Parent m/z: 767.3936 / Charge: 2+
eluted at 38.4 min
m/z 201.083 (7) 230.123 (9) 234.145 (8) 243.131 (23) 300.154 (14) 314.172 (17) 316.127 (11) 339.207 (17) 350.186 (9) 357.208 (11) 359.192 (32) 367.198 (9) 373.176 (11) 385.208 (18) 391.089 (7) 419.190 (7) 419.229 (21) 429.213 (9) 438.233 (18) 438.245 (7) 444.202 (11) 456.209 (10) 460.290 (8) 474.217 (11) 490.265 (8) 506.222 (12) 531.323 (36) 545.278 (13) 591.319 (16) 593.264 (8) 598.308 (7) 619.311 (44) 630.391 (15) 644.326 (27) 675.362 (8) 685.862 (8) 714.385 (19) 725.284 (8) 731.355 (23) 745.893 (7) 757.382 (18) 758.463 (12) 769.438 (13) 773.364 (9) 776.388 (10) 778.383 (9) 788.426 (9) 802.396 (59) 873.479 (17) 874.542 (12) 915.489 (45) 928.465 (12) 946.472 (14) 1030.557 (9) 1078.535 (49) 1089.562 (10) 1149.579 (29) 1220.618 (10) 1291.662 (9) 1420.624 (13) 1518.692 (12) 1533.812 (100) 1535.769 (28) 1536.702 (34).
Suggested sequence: EIAAAYIASGLDPDK
Assignment confidence: 0.99
Lower-ranked matches: n/a
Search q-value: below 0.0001 | Precursor neutral mass: 1532.773 Da | Residues whose order the peaks leave open: E1-I2, G10-L11, P13-K15
Fragment matches:
243.13  b2
314.17  b3
359.19  y3
367.20  b4-H2O
385.21  b4
419.23  internal AAYI
438.23  b5-H2O
456.21  y4-H2O
474.22  y4
591.32  a6
619.31  b6
644.33  y6
714.39  b7-H2O
731.36  y7
802.40  y8
915.49  y9
1078.54  y10
1149.58  y11
1220.62  y12
1291.66  y13

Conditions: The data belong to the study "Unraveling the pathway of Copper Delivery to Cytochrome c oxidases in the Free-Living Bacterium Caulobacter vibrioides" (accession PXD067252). Sample species: Caulobacter vibrioides NA1000. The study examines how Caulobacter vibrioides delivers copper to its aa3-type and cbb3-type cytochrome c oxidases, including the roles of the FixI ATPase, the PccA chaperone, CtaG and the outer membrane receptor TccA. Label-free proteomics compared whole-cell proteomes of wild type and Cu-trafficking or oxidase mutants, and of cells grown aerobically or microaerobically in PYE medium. The sample: strain: NA1000; material: whole cells. Peptides were produced with trypsin as the protease. Instrument = timsTOF Pro.